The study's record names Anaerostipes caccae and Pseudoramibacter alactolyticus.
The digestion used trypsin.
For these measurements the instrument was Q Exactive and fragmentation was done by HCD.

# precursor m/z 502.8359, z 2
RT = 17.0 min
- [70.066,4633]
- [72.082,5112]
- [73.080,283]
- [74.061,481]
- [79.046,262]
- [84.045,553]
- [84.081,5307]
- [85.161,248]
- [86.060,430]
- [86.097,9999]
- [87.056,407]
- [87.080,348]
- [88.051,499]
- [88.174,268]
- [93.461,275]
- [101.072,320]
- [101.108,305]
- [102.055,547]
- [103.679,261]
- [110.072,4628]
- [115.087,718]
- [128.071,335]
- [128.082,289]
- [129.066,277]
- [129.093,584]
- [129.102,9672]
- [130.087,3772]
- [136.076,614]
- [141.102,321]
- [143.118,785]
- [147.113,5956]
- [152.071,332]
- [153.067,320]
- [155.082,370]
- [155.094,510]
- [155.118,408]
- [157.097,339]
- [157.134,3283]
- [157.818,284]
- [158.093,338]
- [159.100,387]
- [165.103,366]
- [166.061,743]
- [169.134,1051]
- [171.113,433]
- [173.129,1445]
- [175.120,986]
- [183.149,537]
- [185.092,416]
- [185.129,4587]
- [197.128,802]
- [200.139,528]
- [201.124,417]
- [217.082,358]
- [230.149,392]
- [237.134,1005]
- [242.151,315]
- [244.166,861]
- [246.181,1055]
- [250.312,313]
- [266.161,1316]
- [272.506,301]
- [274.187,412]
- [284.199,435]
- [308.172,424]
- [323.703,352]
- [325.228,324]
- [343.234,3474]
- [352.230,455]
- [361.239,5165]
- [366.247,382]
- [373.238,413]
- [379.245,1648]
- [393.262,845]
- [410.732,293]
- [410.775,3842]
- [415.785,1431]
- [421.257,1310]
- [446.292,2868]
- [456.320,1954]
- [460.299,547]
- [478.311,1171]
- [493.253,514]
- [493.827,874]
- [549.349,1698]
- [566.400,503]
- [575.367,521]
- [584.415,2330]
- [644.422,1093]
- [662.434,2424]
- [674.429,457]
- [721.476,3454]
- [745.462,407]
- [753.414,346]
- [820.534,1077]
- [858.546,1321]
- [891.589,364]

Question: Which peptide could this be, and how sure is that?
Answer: LAVHKLPVK [confident]

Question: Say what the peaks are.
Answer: 86.10 (imm. L/I) | 129.10 (y1-18) | 147.11 (y1) | 84.08 (imm. K-17) | 361.24 (y6(2+)) | 72.08 (imm. V) | 70.07 (imm. P) | 110.07 (imm. H) | 185.13 (b2) | 410.78 (y7(2+)) | 130.09 (y1-17) | 343.23 (y3) | 721.48 (y6) | 157.13 (a2) | 446.29 (y8(2+)) | 662.43 (b6) | 584.42 (y5) | 456.32 (y4) | 549.35 (b5) | 379.25 (HKL internal) | 858.55 (b8) | 266.16 (HK internal) | 421.26 (b4) | 478.31 (VHKL internal) | 644.42 (b6-18) | 820.53 (y7) | 246.18 (y2) | 169.13 (PV-28 internal) | 237.13 (VH internal) | 493.83 (parent-18(2+)) | 393.26 (a4) | 197.13 (PV internal) | 143.12 (AV-28 internal) | 284.20 (b3) | 171.11 (AV internal) | 308.17 (AVH internal) | 891.59 (y8) | 101.11 (imm. K)

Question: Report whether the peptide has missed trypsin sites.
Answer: 1, namely after K5.

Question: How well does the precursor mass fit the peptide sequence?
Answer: With a calculated m/z of 502.8344, the error comes to +3.0 ppm.